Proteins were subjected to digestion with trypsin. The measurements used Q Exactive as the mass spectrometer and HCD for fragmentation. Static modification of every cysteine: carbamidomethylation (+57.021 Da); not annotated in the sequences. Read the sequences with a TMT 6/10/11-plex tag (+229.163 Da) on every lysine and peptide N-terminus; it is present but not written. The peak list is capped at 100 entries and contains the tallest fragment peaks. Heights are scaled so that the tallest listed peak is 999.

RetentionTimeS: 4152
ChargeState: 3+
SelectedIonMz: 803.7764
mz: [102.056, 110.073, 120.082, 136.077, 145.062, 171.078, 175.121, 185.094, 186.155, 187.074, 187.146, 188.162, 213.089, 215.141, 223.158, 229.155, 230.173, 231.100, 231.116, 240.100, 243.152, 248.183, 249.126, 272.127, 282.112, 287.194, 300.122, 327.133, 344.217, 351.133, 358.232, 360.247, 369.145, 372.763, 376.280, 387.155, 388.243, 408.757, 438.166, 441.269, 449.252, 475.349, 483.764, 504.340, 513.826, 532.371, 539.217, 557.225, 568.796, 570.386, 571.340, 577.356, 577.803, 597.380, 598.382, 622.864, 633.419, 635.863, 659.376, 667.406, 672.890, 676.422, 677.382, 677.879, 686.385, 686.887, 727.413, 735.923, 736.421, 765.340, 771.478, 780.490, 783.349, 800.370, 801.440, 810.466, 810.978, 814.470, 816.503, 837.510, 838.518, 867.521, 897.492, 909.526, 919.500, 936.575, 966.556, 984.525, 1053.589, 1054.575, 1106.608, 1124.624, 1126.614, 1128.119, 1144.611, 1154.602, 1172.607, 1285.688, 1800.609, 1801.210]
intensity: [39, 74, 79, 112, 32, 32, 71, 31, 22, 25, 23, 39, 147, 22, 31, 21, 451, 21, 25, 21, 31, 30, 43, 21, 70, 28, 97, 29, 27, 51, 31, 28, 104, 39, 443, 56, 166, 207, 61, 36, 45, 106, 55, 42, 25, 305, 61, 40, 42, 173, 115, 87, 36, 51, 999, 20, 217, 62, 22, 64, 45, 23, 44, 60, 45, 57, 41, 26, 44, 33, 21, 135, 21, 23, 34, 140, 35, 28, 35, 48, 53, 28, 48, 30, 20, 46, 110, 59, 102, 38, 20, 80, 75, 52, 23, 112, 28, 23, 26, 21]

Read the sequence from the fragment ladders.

The precursor, m/z 803.7764 with charge state 3+, has neutral mass 2408.307 Da.

In the y series, reading runs from the C-terminus and begins at water plus a proton (19.018):
y1 376.280: +357.262 = K(+229.16)
y2 475.349: +99.069 = V
y3 532.371: +57.022 = G
y4 633.419: +101.048 = T
y5 780.490: +147.071 = F
y6 909.526: +129.036 = E
y7 966.556: +57.030 = G
y8 1053.589: +87.033 = S
y9 1124.624: +71.035 = A
What remains between the final y ion and the whole peptide (MH+)? 1284.69 = unidentified residues

b series, read from the N-terminus, beginning at a proton (1.007):
b1 287.194: +286.187 = G with the terminal +229.16
b2 388.243: +101.049 = T
b4 598.382: +210.139 = possibly L/I + P (order not shown)
b6 810.466: +212.084 = possibly D + P (order not shown)
b7 897.492: +87.026 = S
b8 984.525: +87.033 = S
b10 1172.607: +188.082 = possibly S + T (order not shown)
b11 1285.688: +113.081 = L/I

From these steps alone: GT[210.139 Da][212.084 Da]SS[188.082 Da]LASGEFTGVK. I and L are not distinguished.

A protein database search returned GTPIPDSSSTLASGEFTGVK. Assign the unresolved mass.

The gap of 210.139 is PI, calculated 210.137.
The gap of 212.084 is PD, calculated 212.080.
The gap of 188.082 is ST, calculated 188.080.
Peptide mass: 2408.284 Da (calculated).

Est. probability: 99%
Annotation: 102.056 immonium E; 120.082 immonium F; 145.062 internal-SG; 185.094 internal-PD-CO; 187.074 internal-GE; 187.146 internal-TL-CO; 213.089 internal-PD; 215.141 internal-TL; 230.173 whole tag; 231.116 internal-FT-H2O; 249.126 internal-FT; 282.112 internal-PDS-H2O; 287.194 b1; 300.122 internal-PDS; 360.247 a2; 376.280 y1; 387.155 internal-PDSS; 388.243 b2; 475.349 y2; 532.371 y3; 570.386 a4; 598.382 b4; 633.419 y4; 780.490 y5; 810.466 b6; 897.492 b7; 909.526 y6; 966.556 y7; 984.525 b8; 1053.589 y8; 1106.608 y9-H2O; 1124.624 y9; 1144.611 a10; 1154.602 b10-H2O; 1172.607 b10; 1285.688 b11